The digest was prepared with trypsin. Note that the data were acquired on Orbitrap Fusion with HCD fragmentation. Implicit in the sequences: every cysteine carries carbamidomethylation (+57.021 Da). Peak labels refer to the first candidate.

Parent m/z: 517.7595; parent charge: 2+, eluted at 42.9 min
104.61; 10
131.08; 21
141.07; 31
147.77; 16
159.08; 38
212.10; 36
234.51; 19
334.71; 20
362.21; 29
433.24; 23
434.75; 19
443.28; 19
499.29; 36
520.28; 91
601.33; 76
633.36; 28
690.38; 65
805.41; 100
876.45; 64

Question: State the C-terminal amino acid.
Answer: K, that is, lysine.

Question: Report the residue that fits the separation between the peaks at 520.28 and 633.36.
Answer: For a gap of 113.08, the match is leucine or isoleucine (L/I), with residue mass 113.08.

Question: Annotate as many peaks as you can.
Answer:
131.08	a2
141.07	b2-H2O
159.08	b2
212.10	b3-H2O
362.21	y4
433.24	y5
520.28	y6
633.36	y7
690.38	y8
805.41	y9
876.45	y10

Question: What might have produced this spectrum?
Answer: {"GTADGISAGTGK": 0.99}

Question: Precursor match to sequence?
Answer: +0.4 ppm, based on a calculated m/z of 517.7593.

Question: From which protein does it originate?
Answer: Putative niacin/nicotinamide transporter NaiP (naiP2, A0A0D8FTH3), residues 394 to 405.